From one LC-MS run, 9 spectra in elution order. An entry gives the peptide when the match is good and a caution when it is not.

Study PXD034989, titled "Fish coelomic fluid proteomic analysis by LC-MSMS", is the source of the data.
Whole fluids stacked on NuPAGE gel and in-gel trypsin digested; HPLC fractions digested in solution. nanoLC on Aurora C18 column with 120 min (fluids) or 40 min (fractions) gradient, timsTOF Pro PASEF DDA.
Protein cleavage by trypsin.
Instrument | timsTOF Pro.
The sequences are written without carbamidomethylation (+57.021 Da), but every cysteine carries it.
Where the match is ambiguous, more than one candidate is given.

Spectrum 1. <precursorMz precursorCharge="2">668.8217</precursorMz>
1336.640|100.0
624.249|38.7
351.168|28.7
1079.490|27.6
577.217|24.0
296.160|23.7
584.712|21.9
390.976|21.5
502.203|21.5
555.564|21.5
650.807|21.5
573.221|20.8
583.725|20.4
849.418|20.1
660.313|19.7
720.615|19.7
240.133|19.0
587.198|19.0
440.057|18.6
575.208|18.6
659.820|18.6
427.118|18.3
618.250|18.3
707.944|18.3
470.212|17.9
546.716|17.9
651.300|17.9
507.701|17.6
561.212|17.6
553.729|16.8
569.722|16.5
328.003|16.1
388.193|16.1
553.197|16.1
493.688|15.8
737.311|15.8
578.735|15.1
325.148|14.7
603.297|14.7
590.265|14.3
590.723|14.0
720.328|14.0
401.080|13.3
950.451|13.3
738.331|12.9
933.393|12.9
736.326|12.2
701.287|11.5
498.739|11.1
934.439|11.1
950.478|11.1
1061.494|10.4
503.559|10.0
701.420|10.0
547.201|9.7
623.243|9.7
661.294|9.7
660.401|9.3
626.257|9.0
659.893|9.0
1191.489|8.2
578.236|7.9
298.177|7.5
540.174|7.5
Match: EKETILCNSDK
Probability: 0.85
Formula: C54H93N15O22S
Fragment matches:
240.133 → b(2)-H2O
623.243 → y(5)
659.820 → p-H2O 2+
660.313 → p-NH3 2+
736.326 → y(6)
849.418 → y(7)
950.451 → y(8)
1061.494 → y(9)-H2O
1079.490 → y(9)
1336.640 → p

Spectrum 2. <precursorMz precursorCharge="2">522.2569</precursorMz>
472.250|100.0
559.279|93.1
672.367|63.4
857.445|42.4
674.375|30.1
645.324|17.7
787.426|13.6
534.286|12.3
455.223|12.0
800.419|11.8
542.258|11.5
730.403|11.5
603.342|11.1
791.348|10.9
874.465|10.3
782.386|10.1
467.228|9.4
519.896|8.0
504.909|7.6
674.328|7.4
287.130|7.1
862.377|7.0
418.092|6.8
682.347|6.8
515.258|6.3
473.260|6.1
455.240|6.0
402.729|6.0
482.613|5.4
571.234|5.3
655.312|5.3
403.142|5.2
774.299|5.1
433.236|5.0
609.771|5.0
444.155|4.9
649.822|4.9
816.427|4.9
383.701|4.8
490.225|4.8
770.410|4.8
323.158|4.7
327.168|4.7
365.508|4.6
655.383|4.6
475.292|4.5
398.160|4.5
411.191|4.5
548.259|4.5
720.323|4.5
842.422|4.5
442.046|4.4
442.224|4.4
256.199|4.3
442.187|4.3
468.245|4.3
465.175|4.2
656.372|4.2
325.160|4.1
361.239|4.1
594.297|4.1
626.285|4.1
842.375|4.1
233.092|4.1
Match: GEGQLSPAER
Probability: 0.99
Formula: C42H70N14O17
Fragment matches:
287.130 → y(2)-NH3
455.223 → y(4)-NH3
467.228 → b(5)-H2O
472.250 → y(4)
542.258 → y(5)-NH3
559.279 → y(5)
672.367 → y(6)
800.419 → y(7)
857.445 → y(8)

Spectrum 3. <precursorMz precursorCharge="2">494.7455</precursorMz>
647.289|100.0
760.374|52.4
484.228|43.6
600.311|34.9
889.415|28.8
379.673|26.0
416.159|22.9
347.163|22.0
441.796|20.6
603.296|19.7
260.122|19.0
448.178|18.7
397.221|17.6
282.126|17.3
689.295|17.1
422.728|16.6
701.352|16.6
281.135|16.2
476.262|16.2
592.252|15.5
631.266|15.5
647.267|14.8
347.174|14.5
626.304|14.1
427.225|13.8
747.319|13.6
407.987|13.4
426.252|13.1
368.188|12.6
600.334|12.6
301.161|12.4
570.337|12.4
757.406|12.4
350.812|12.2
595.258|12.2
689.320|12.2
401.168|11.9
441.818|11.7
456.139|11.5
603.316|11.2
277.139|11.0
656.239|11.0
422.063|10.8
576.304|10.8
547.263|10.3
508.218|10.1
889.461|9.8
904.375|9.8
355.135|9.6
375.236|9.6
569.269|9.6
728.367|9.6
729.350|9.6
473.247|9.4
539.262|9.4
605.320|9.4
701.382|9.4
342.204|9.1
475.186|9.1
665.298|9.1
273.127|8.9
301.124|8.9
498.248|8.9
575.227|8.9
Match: VEIYHDGR
Probability: 0.98
Formula: C43H65N13O14
Fragment matches:
342.204 → b(3)
347.163 → y(3)
416.159 → internal YHD
484.228 → y(4)
647.289 → y(5)
760.374 → y(6)
889.415 → y(7)

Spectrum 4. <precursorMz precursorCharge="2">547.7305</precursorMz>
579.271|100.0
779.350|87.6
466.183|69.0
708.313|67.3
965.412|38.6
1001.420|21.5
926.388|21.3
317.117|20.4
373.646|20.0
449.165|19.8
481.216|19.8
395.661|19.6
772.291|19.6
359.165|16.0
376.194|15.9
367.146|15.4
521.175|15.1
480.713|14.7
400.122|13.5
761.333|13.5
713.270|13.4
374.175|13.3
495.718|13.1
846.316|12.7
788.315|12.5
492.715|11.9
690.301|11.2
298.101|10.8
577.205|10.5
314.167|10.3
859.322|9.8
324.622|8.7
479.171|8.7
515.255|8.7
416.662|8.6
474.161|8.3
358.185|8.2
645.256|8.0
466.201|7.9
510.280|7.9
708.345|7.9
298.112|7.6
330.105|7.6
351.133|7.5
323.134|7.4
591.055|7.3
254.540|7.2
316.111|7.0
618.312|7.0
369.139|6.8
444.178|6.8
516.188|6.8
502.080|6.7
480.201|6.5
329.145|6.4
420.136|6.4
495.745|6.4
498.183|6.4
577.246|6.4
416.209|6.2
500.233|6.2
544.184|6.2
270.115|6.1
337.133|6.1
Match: EGEAEIMCR
Probability: 0.99
Formula: C42H71N13O17S2
Fragment matches:
298.101 → b(3)-H2O
314.167 → internal AEI
316.111 → b(3)
369.139 → b(4)-H2O
374.175 → internal EIM
449.165 → y(3)-NH3
466.183 → y(3)
498.183 → b(5)-H2O
516.188 → b(5)
579.271 → y(4)
690.301 → y(5)-H2O
708.313 → y(5)
761.333 → y(6)-H2O
779.350 → y(6)
965.412 → y(8)

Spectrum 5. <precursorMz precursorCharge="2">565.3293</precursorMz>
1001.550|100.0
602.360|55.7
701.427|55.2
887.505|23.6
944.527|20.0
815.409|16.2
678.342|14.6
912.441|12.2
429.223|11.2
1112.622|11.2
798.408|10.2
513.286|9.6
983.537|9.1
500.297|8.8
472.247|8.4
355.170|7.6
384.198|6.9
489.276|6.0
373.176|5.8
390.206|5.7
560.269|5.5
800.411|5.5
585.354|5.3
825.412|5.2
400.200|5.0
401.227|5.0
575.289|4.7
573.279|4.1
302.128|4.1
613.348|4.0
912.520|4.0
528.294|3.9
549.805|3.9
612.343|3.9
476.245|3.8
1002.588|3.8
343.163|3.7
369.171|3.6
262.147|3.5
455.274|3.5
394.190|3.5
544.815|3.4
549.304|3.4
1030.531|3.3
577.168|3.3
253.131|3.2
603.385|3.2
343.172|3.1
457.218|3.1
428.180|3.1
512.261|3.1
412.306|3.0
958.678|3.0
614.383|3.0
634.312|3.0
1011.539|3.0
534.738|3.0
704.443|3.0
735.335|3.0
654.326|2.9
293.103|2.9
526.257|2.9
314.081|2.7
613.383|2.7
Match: KGGWVLVQSR
Probability: 0.99
Formula: C51H84N16O13
Fragment matches:
262.147 → y(2)
390.206 → y(3)
401.227 → a(4)
429.223 → b(4)
472.247 → y(4)-NH3
489.276 → y(4)
500.297 → a(5)
528.294 → b(5)
602.360 → y(5)
701.427 → y(6)
887.505 → y(7)
944.527 → y(8)
983.537 → y(9)-H2O
1001.550 → y(9)

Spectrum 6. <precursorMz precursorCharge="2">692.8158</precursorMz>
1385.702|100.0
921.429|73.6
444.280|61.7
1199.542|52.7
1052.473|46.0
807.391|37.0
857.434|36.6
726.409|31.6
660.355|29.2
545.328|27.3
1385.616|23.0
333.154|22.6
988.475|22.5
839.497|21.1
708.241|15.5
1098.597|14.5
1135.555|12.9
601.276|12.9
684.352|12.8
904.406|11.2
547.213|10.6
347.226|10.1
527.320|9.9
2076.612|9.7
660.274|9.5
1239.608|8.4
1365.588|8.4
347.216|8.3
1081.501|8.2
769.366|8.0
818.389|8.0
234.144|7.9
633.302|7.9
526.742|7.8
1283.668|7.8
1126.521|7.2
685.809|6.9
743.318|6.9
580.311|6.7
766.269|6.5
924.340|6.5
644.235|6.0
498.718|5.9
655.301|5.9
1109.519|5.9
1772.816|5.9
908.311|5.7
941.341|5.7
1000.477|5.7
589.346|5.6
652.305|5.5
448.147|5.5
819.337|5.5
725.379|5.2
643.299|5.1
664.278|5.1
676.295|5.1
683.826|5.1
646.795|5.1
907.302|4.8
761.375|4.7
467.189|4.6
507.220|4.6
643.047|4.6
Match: GQFMNM(ox)DTPLSK
Probability: 0.99
Formula: C58H93N15O20S2
Fragment matches:
234.144 → y(2)
333.154 → b(3)
347.226 → y(3)
444.280 → y(4)
526.742 → y(9) 2+
527.320 → y(5)-H2O
545.328 → y(5)
655.301 → y(11)-H2O 2+
660.355 → y(6)
708.241 → b(6)-NH3
807.391 → y(7)
857.434 → y(8)-CH4SO
904.406 → y(8)-NH3
921.429 → y(8)
941.341 → b(8)
988.475 → y(9)-CH4SO
1052.473 → y(9)
1199.542 → y(10)
Looks chimeric with: TGECVIHDTILK [z=2] - b(4) 448.147, b(5) 547.213, y(6) 726.409, y(7) 839.497, y(9) 1098.597, b(10) 1126.521, b(11) 1239.608

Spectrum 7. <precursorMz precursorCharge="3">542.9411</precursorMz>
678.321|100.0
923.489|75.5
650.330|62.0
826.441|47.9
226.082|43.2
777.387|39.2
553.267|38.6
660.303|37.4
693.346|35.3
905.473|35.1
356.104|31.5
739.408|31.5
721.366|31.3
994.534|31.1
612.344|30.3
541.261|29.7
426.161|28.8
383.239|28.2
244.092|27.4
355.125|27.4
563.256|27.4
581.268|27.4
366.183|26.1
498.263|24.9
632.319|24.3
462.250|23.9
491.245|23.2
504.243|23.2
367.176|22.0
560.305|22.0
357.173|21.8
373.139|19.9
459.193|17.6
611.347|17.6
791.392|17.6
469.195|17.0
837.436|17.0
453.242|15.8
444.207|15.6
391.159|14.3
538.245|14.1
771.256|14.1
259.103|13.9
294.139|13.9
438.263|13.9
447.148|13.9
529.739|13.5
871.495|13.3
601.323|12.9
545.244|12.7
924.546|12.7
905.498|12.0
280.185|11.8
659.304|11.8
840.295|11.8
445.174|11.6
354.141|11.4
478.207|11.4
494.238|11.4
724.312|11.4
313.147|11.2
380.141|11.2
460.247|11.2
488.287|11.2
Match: FLQDEAPSQLDHVK
Probability: 0.99
Formula: C72H111N19O24
Fragment matches:
313.147 → internal PSQ
357.173 → internal LQD
383.239 → y(3)
444.207 → internal SQLD
453.242 → y(8)-H2O 2+
462.250 → y(8) 2+
498.263 → y(4)
504.243 → b(4)
541.261 → internal PSQLD
611.347 → y(5)
678.321 → internal PSQLDH
739.408 → y(6)
826.441 → y(7)
905.473 → y(8)-H2O
923.489 → y(8)
994.534 → y(9)

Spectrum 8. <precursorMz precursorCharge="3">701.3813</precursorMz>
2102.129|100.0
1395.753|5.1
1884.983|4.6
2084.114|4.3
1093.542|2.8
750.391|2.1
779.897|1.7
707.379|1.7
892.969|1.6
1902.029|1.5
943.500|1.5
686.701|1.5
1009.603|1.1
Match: TVTLLIRPDRDDIGAQYR
Probability: 0.60
Fragment matches:
707.379 → y(6)
1009.603 → b(9)
1093.542 → y(9)
1395.753 → b(12)
1884.983 → y(16)-NH3
1902.029 → y(16)
2102.129 → p

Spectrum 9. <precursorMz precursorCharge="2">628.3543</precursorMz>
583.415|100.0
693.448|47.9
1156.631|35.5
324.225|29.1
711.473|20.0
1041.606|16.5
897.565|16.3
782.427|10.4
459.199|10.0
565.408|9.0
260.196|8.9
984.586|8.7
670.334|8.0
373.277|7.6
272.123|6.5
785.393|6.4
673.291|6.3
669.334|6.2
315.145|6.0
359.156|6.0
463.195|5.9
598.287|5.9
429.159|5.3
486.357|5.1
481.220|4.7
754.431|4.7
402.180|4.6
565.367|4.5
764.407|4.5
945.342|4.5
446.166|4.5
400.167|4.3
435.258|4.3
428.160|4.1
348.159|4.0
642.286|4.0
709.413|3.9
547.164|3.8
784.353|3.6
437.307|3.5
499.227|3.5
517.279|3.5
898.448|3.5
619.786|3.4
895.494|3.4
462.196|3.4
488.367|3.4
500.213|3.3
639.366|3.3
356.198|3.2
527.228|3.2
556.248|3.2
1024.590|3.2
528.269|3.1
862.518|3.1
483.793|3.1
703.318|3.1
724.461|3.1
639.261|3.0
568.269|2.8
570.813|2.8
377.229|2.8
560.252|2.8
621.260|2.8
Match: VDGSWQPLLLK
Probability: 0.99
Formula: C59H94N14O16
Fragment matches:
260.196 → y(2)
272.123 → b(3)
315.145 → internal WQ
324.225 → internal PLL
359.156 → b(4)
373.277 → y(3)
437.307 → internal PLLL
446.166 → internal DGSW
459.199 → internal GSWQ
483.793 → y(8)-H2O 2+
499.227 → internal SWQP
527.228 → b(5)-H2O
583.415 → y(5)
673.291 → b(6)
711.473 → y(6)
984.586 → y(8)
1041.606 → y(9)
1156.631 → y(10)